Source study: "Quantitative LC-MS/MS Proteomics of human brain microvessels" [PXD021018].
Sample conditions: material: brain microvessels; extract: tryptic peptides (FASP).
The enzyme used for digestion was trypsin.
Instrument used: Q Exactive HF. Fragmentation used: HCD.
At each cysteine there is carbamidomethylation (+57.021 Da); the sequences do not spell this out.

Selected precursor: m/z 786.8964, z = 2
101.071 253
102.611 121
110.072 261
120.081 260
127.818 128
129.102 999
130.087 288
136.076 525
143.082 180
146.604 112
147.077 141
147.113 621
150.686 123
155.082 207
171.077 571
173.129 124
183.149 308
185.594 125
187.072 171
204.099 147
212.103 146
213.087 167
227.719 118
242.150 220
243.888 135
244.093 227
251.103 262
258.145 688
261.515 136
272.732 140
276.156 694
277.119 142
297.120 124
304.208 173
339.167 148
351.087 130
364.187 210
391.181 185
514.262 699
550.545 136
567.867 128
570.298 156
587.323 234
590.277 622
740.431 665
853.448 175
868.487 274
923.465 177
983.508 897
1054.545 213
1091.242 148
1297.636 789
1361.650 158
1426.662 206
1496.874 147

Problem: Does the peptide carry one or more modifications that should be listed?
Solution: No.

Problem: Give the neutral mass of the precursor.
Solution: M = (m/z − 1.00728) × 2 = 1571.778 Da.

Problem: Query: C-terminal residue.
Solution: K, that is, lysine.

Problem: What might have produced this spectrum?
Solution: RLEDLLQDAQDEK - 0.99

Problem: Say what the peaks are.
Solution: 101.071 = Q immonium | 129.102 = y1-H2O | 130.087 = y1-NH3 | 147.113 = y1 | 187.072 = internal DA | 242.150 = internal LQ | 244.093 = internal QD | 258.145 = y2-H2O | 276.156 = y2 | 391.181 = y3 | 514.262 = b4 | 590.277 = y5 | 740.431 = b6 | 868.487 = b7 | 983.508 = b8 | 1054.545 = b9 | 1297.636 = b11 | 1426.662 = b12

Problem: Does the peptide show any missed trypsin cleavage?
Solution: The count is 1, after R1.

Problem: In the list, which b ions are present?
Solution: b4, b6, b7, b8, b9, b11 and b12.